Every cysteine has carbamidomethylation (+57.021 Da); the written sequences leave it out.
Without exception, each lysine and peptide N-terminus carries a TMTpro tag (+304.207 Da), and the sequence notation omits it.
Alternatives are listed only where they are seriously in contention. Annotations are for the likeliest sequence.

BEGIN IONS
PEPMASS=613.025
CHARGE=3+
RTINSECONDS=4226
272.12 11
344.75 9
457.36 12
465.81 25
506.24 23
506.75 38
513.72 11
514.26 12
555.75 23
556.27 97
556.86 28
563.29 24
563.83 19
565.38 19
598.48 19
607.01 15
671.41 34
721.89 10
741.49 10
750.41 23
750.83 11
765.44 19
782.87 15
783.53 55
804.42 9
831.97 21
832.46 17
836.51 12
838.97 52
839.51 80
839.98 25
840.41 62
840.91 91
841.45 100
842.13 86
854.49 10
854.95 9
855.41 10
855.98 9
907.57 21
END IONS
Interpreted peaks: 765.44: y7 | 836.51: y8 +A | 907.57: y9 +A | 344.75: b3^2 +INR | 465.81: b5^2 +LE | 565.38: b8^2 +AAG | 671.41: b10^2 +VI | 721.89: b11^2 +T | 750.41: b12^2 +G | 831.97: b13^2 +Y | 514.26: b2-18 | 783.53: b4-18 | 741.49: b12-18^2
Assignment: INRLEAAGVITGYR
Confidence: 0.99
Competing matches: none
Calculated monoisotopic mass: 1836.0542 Da
Explained intensity: 23%
Precursor neutral mass: 1836.053 Da

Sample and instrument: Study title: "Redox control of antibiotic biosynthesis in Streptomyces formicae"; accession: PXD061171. Source organism: Streptomyces formicae. Conditions of this sample: material: whole-cell biomass; medium: SFM agar; time: 5 days growth. Peptides were generated by digestion with trypsin. Instrument: Orbitrap Eclipse; fragmentation: CID. Low-resolution MS/MS; allow 0.5 m/z on fragment masses.